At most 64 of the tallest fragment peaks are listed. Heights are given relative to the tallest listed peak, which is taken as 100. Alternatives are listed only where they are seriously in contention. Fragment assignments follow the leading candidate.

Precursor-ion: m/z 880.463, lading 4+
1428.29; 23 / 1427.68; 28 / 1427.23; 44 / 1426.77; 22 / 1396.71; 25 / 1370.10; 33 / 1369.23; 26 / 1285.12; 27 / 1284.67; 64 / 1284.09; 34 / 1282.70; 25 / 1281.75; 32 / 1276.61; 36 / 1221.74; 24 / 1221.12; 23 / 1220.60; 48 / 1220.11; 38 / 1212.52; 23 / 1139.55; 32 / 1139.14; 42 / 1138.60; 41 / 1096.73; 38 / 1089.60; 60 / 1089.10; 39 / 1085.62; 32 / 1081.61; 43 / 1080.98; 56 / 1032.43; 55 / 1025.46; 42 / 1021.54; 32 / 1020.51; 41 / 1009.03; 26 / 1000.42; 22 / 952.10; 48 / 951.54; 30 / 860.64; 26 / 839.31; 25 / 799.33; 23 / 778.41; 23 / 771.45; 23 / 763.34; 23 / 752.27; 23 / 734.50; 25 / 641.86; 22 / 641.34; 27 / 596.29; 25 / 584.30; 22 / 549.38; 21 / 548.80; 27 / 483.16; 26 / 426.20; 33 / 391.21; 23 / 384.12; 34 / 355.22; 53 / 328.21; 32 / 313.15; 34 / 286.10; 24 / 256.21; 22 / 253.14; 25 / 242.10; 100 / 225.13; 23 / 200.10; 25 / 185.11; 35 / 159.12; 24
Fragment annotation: b2 = 242.10, b3 = 355.22, y21^2 = 1220.60, y18^2 = 1025.46, y20^2 = 1138.60, y19^2 = 1089.10, y10 = 1096.73, y22^2 = 1284.09, b4 = 426.20, y12 = 1281.75, y17^2 = 951.54, y10^2 = 548.80, y12^2 = 641.34, y24^2 = 1369.23, b9 = 839.31, y12+i = 1282.70, y13 = 1396.71, b2-17 = 225.13, b22^2 = 1212.52, y25^2 = 1426.77
Possible peptides:
- IQLAAGIDGIQYVQFDYVKN[+0.9840]GQPEQAPLRGTK (highly likely)
- IQLAAGIDGIQYVQFDYVKNGQ[+0.9840]PEQAPLRGTK (less likely)
Positional isomers that this scan does not fully resolve.
Modified residues: deamidation on N20; Calculated monoisotopic mass: 3517.8205 Da; Share of listed intensity explained: 34%; Backbone bonds with an ion: 15 of 31; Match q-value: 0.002; Neutral mass: 3517.823 Da

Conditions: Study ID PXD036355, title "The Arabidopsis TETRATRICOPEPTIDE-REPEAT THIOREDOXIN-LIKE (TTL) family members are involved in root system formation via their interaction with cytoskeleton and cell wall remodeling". Organism: Arabidopsis thaliana. The sample: material: seedlings (2-week-old); extract: anti-GFP immunoprecipitate. For digestion, trypsin was used. The instrument was Orbitrap Fusion. The fragment scans are low resolution (about ±0.5 m/z).